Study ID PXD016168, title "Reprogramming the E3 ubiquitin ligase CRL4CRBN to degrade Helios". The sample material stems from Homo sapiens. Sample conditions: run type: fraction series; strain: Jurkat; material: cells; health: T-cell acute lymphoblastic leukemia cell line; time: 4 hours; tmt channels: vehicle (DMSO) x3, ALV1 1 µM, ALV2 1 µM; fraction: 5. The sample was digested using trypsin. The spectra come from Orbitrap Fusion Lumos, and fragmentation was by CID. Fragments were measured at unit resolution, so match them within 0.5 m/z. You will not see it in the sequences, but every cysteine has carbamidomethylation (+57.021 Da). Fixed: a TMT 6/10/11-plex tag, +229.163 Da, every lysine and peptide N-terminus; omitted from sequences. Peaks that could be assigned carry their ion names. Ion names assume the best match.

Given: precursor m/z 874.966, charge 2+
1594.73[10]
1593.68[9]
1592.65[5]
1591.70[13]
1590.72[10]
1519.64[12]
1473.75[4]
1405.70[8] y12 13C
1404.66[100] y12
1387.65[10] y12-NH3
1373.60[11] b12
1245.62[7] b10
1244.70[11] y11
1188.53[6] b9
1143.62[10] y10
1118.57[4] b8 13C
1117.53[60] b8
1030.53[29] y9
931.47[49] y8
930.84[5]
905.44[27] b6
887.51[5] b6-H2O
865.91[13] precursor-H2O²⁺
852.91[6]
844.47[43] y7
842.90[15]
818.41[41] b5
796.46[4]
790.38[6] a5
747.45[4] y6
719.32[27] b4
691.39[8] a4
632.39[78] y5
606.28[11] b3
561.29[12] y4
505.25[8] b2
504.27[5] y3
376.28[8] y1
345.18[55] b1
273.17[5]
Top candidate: N(deam)CTIVSPDAGGAK (prob. 99%)
PTMs: deamidation on N1
Backbone bonds with an ion: 11 of 12
Source protein: Ribose-phosphate pyrophosphokinase 1 (PRPS1, P60891)
Organism: Homo sapiens